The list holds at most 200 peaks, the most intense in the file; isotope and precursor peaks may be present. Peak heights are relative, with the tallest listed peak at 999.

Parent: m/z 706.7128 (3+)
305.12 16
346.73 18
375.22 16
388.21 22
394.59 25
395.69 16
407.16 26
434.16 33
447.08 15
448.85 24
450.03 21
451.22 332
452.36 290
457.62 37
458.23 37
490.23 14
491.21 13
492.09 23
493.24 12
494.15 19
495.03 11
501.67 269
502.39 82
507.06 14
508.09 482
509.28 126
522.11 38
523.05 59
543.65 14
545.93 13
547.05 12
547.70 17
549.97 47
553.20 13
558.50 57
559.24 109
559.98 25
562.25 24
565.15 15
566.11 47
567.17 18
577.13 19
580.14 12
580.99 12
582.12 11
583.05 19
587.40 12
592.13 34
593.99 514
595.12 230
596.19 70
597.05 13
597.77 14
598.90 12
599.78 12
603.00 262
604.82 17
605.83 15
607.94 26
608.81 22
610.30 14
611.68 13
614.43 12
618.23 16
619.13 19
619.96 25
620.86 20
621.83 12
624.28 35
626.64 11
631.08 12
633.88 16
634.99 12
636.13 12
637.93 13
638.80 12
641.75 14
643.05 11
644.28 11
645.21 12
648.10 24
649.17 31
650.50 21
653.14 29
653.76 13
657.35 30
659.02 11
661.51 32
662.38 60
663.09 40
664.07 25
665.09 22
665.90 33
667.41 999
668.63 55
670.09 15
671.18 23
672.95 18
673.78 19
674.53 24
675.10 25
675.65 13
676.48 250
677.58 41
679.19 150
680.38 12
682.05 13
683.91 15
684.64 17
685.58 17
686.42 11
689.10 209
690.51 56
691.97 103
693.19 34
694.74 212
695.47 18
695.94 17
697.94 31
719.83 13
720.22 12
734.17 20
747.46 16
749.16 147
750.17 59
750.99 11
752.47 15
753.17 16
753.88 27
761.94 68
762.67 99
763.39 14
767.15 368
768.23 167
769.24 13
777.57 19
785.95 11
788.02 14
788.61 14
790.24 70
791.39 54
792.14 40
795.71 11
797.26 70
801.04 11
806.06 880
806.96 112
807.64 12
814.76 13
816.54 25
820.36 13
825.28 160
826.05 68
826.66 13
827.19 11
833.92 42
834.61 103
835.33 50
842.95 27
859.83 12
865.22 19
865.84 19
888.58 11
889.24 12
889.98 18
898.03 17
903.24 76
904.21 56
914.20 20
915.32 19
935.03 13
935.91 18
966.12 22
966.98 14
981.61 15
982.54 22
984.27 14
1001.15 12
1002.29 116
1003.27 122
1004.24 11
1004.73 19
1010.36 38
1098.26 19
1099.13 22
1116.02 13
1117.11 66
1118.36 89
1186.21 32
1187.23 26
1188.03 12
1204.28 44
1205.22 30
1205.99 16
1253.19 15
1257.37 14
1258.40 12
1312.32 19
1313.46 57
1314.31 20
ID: [TMTpro]-ELDQLVDSFGDSGK[TMTpro]
Match confidence: almost certain, 99%
Mods: a TMTpro tag on the N-terminus and a TMTpro tag on K14; Formula: C80[13C]14H150N18[15N]4O32; Theoretical neutral mass: 2117.1138 Da; Mass error: +1.3 ppm; Intensity explained: 50%; Observed mass: 2117.117 Da; Residues the ladder does not order: E1-Q4, G10-D11
Ions assigned:
y1+	451.22
y7++ or b6++	501.67
y2+	508.09
y2+ isotope	509.28
b7++	559.24
b8-H2O++	593.99
b8++	603.00
b9-H2O++	667.41
b9++	676.48
y5-H2O+	749.16
b11++	762.67
y5+	767.15
y5+ isotope	768.23
b4+	790.24
b12++	806.06
b13-H2O++	825.28
b5+	903.24
b5+ isotope	904.21
b6+	1002.29
b8+	1204.28
b8+ isotope	1205.22

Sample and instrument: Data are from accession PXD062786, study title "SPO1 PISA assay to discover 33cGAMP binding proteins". Taxonomy: Bacillus phage SPO1. Sample conditions: material: phage-infected cell lysate; extract: soluble protein after heat treatment (PISA); multiplexed conditions: buffer control, 3′3′-cGAMP 200 µM, 3′3′-cGG 200 µM; heat gradient 48–58 °C. Digestion protease: trypsin. Spectra were recorded on Orbitrap Eclipse using CID fragmentation. The fragment scans are low resolution (about ±0.5 m/z).